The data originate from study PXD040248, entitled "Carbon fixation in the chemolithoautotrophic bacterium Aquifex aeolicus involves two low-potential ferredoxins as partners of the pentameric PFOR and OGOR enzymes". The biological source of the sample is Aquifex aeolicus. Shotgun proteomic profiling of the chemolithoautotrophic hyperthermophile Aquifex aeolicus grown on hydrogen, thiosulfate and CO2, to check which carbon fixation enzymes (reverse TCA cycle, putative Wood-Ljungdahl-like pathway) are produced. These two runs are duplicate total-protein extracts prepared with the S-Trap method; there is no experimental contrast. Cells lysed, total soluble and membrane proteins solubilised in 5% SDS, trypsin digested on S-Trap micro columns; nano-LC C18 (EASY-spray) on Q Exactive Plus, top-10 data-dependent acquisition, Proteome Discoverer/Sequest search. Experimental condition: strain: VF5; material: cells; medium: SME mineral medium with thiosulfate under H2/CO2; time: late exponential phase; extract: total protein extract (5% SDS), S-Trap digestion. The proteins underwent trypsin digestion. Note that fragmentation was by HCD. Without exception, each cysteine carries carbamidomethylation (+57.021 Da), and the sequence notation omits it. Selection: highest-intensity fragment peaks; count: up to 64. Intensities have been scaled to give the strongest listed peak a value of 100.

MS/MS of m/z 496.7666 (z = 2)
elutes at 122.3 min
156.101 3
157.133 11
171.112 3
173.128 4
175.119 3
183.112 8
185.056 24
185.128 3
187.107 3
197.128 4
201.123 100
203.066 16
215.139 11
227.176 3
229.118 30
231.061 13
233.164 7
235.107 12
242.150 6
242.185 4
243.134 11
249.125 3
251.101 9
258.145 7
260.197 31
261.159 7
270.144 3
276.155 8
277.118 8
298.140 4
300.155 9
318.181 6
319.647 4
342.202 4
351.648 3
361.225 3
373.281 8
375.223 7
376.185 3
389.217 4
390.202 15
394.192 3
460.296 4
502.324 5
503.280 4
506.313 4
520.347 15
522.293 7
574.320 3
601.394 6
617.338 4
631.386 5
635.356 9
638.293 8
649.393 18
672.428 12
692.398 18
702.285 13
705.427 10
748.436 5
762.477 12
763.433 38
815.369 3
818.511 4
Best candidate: DDLEFIIK
Match confidence: confident, 99%
Alternatives: none close
Chemical formula: C46H73N9O15; Error: -4.0 ppm; Share of listed intensity explained: 20%; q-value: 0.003; Taxon: Aquifex aeolicus; Specificity: one end was not made by the enzyme; Order taken from the database: I7-K8
Ions assigned: 203.07 -> a2 | 231.06 -> b2 | 242.19 -> y2-H2O | 260.20 -> y2 | 373.28 -> y3 | 520.35 -> y4 | 631.39 -> y5-H2O | 649.39 -> y5 | 762.48 -> y6